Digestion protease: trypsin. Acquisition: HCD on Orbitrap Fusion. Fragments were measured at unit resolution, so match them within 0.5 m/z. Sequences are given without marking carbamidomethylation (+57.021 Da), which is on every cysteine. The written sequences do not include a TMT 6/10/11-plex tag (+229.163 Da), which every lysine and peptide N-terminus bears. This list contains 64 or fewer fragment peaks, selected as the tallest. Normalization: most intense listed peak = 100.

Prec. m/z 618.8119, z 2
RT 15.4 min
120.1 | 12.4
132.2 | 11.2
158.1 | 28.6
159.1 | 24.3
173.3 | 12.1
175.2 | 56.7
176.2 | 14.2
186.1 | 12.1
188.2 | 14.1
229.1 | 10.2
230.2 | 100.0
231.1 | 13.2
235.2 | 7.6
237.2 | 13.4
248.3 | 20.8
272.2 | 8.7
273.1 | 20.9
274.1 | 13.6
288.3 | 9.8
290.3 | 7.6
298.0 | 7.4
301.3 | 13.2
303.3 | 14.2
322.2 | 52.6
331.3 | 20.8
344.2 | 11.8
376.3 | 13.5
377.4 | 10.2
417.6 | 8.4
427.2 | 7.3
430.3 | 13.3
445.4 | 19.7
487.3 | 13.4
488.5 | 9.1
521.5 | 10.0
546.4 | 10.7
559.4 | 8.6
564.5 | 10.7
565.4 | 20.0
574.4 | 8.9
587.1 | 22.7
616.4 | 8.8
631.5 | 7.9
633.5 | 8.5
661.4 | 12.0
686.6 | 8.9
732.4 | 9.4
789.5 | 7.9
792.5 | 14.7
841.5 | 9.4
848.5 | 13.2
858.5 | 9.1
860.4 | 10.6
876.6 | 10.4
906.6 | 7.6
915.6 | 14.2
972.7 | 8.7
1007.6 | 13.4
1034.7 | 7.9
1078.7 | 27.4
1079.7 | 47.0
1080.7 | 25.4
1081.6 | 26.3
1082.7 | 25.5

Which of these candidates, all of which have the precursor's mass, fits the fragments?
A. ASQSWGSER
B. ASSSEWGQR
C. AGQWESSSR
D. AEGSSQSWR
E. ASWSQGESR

Final answer: D, AEGSSQSWR. The number of matched b and y ions is 3 for A, 5 for B, 4 for C, 9 for D and 6 for E.

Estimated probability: 0.99
What each peak is: 158.1: y1-NH3, 175.2: y1, 273.1: a1, 301.3: b1, 344.2: y2-NH3, 430.3: b2, 487.3: b3, 574.4: b4, 661.4: b5, 858.5: b7-H2O, 1034.7: a8